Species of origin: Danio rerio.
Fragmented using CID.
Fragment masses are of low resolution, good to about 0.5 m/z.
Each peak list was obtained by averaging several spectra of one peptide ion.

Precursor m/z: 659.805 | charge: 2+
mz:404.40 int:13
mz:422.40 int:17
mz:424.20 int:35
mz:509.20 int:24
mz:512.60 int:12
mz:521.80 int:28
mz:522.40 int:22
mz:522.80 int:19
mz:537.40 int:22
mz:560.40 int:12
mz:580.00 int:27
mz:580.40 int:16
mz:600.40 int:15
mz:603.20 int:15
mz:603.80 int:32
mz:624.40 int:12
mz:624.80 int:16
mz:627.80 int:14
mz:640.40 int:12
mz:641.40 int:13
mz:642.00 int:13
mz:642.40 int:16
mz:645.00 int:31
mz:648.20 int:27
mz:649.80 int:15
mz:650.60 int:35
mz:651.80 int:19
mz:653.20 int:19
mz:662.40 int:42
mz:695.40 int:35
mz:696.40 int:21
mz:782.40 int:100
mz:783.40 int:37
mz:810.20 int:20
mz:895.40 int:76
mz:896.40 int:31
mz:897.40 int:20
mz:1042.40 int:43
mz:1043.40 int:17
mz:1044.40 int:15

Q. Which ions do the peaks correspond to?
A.
y4: 422.40
y5: 509.20
y6: 580.40
y7: 695.40
y8: 782.40
y9: 895.40
y10: 1042.40
y10^2: 521.80
y11^2: 603.20
b3: 424.20
b4: 537.40
b5: 624.40
b7: 810.20
parent-H2O^2: 650.60
y8+i: 783.40
y9+i: 896.40
y10+i: 1043.40

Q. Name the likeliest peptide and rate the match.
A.
* LYM(+15.99)ISDASGSMK, 99%

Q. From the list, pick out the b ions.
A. b3, b4, b5 and b7.

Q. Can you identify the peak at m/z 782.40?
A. At m/z 782.40: y8, corresponding to the last 8 residues (SDASGSMK), charge 1+.